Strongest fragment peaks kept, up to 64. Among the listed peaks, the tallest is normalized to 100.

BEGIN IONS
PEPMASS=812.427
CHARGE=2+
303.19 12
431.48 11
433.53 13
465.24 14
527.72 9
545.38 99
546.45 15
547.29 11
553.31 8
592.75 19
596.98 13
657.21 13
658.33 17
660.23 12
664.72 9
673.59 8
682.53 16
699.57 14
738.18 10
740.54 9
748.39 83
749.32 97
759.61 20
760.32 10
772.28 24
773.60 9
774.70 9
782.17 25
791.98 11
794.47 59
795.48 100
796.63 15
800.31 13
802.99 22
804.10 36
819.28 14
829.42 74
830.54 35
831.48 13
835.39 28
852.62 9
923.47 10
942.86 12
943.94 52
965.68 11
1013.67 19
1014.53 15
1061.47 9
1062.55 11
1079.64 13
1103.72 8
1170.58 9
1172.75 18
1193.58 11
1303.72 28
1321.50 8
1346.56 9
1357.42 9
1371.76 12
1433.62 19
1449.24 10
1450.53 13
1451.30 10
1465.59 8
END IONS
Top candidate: GAPQ[Deamidated]VDLLGNLNQQR
Probability correct: 95%
Mods: deamidation on Q4 | Monoisotopic mass: 1622.8376 Da | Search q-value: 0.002
Matched peaks:
* 303.19 = y2
* 431.48 = y3
* 545.38 = y4
* 546.45 = y4 M+1
* 658.33 = y5
* 682.53 = b7
* 748.39 = y13 2+
* 772.28 = y6
* 795.48 = b8
* 796.63 = b8 M+1
* 829.42 = y7
* 830.54 = y7 M+1
* 835.39 = b9-NH3
* 852.62 = b9
* 1061.47 = b11-H2O
* 1062.55 = b11-NH3
* 1079.64 = b11
* 1170.58 = y10
* 1193.58 = b12
* 1303.72 = b13-H2O
* 1321.50 = b13

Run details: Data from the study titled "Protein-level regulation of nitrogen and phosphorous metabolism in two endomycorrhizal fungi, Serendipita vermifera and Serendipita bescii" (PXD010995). Species of origin: Serendipita vermifera MAFF 305830. Sample details: method: 2D LC-MS/MS, LTQ Orbitrap. Peptides were produced with trypsin as the protease. Fragments were measured at unit resolution, so match them within 0.5 m/z.